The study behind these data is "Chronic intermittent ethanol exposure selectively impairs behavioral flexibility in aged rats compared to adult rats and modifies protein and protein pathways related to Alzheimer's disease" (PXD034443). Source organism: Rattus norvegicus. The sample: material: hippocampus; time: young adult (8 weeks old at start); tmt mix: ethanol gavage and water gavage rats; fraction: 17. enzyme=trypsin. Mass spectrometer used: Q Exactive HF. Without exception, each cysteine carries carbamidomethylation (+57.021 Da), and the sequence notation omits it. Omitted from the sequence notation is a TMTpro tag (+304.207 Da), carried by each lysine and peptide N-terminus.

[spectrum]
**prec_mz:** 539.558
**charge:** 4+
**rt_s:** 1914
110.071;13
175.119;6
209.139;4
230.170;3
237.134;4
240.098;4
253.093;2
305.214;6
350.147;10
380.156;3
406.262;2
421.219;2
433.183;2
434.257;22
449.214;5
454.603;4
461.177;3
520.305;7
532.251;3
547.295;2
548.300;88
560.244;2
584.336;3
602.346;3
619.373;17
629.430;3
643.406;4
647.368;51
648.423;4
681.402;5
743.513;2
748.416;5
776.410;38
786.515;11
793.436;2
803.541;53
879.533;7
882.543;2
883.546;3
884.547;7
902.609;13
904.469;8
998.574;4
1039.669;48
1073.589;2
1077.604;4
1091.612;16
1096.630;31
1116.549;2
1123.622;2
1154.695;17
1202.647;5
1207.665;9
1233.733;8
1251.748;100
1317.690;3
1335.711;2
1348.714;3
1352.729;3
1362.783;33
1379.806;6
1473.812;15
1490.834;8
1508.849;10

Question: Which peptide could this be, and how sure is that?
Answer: ENVEQPN[+0.9840]HVPVKR
Estimated confidence: very strong, 99%

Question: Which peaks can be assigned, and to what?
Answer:
110.071 → Imm-H
175.119 → y1
209.139 → int(HV-CO)
237.134 → int(HV)
253.093 → int(N[+0.9840]H)
305.214 → whole tag
350.147 → int(PN[+0.9840]H)
406.262 → a1
434.257 → b1
449.214 → int(PN[+0.9840]HV)
520.305 → a2
548.300 → b2
619.373 → a3
629.430 → int(PVK)
647.368 → b3
748.416 → a4
776.410 → b4
786.515 → y4-NH3
803.541 → y4
902.609 → y5
904.469 → b5
1039.669 → y6
1116.549 → b7
1154.695 → y7
1251.748 → y8
1362.783 → y9-NH3
1379.806 → y9
1490.834 → y10-H2O
1508.849 → y10

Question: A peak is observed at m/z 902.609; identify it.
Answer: Assignment for m/z 902.609: y5, i.e. the last 5 residues (VPVKR), charge 1+.